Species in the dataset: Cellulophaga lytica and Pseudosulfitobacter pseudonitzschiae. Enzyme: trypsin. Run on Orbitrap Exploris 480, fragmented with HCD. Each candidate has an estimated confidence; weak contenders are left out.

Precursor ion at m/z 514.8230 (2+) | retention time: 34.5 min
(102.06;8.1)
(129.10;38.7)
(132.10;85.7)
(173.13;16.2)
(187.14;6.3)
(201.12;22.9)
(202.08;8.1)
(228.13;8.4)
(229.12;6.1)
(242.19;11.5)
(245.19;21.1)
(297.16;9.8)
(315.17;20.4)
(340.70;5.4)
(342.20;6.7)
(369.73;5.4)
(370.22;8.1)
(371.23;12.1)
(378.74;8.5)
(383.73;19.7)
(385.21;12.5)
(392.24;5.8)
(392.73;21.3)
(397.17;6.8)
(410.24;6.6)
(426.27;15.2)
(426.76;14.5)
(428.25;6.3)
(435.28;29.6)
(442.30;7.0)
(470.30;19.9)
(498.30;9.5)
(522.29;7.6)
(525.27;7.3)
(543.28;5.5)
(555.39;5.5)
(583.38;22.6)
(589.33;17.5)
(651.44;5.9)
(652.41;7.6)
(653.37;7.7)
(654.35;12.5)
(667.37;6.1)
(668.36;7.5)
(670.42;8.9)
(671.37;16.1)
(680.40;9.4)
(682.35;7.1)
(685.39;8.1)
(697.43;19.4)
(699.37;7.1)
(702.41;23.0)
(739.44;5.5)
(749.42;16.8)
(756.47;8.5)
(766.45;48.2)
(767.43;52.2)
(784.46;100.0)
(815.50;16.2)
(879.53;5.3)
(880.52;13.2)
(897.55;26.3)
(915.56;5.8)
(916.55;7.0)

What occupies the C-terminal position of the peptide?
L/I, leucine or isoleucine.

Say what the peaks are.
y(1) +L (132.10); y(2) +L (245.19); y(8) (915.56); b(2) +LK (242.19); b(3) +E (371.23); b(4) +V (470.30); b(5) +L (583.38); b(6) +N (697.43); b(7) +S (784.46); b(7)^2 (392.73); b(8) +L (897.55); y(4)-H2O (428.25); b(6)-NH3 (680.40); b(6)-NH3^2 (340.70); b(7)-H2O (766.45); b(7)-NH3 (767.43); b(7)-H2O^2 (383.73); b(8)-H2O (879.53); b(8)-NH3 (880.52); a(4) (442.30); a(5) (555.39); internal SL-CO (173.13); internal SL (201.12); internal NS (202.08); internal LN (228.13); internal EV (229.12); internal LNS-H2O (297.16); internal LNS (315.17); internal EVL (342.20); E immonium (102.06)

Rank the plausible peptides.
LKEVLNSLL - secure
Looks chimeric with: LTILEITRA (2+), giving y(5) (589.33); y(6) (702.41); y(7) (815.50); y(8) (916.55)